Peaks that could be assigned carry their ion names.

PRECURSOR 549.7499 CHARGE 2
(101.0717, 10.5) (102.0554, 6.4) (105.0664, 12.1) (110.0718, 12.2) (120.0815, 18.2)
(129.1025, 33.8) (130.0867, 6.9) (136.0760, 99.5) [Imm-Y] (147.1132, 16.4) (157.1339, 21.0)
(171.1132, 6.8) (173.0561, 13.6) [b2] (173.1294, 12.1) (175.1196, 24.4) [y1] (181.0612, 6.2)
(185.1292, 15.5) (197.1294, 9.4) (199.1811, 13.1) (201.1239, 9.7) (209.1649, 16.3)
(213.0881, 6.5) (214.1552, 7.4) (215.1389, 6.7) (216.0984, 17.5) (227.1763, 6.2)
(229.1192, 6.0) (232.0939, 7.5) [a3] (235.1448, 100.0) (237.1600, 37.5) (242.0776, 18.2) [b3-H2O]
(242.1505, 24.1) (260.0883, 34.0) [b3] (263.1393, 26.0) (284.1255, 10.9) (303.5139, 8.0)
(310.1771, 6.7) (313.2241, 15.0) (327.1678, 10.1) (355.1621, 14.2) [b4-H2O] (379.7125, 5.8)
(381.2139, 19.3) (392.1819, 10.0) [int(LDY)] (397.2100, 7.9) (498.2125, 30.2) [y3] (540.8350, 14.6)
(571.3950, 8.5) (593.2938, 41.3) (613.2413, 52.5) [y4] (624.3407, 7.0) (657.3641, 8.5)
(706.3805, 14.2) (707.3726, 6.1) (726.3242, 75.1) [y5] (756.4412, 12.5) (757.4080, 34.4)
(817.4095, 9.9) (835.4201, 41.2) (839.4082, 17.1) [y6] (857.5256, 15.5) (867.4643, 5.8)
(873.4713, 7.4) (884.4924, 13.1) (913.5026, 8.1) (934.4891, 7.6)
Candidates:
* DGSILDYC[Carbamidomethyl]R (confidence 99%)
Modified residues: carbamidomethylation on C8
Chemical formula: C45H71N13O17S
Precursor error: +3.7 ppm
Share of listed intensity explained: 33%
Bonds covered: 6 of 8
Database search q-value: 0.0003
Source protein: Aldo/keto reductase family oxidoreductase (KB449_33520, A0ABT6TSR2)
Position in protein: 197-205
Observed mass: 1097.485 Da
Order not fixed by the main ion series: D1-G2, Y7-C8

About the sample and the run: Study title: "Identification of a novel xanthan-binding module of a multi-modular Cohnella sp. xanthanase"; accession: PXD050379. Sample organism: Cohnella sp. Experimental condition: strain: 56 VKM B-36720; genome: JAZDQE000000000; material: culture supernatant (secretome); extract: in-gel tryptic digest. The protein sample was treated with trypsin for digestion. Peptides were fragmented with HCD and the spectra were recorded on Q Exactive HF.